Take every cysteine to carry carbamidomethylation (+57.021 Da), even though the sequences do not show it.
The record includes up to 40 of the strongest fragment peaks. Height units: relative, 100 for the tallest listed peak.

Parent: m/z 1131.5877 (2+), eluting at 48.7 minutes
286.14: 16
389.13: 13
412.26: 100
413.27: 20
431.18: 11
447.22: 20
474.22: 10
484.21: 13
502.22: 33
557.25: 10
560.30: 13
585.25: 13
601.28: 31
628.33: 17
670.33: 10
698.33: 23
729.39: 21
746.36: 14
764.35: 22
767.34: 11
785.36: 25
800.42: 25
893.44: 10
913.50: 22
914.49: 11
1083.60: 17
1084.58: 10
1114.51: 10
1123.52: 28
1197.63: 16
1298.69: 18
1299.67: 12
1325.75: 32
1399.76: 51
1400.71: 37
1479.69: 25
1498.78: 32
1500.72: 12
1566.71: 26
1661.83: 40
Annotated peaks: 412.26 (y4+) | 628.33 (y6+) | 729.39 (y7+) | 800.42 (y8+) | 913.50 (y9+) | 1083.60 (y11+) | 1197.63 (y12+) | 1298.69 (y13+) | 1399.76 (y14+) | 431.18 (b4+) | 502.22 (b5+) | 601.28 (b6+) | 764.35 (b7+) | 484.21 (b5-H2O+) | 474.22 (a5+) | 286.14 (int. DAV)
Peptide candidates:
1. SDIDAVYVTTNGIIATSEPPAK, high, 99%
Mods: none | Monoisotopic mass: 2261.1427 Da | Mass error: +8.0 ppm | Matched intensity: 48% | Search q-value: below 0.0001

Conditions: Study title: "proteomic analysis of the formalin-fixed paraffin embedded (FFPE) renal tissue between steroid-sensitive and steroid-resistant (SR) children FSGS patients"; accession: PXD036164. The sample originates from Homo sapiens. Sample conditions: material: kidney biopsy, formalin-fixed paraffin-embedded; clinical group: focal segmental glomerulosclerosis (children). Digested with trypsin. Fragmentation was carried out by HCD, with Q Exactive HF as the instrument.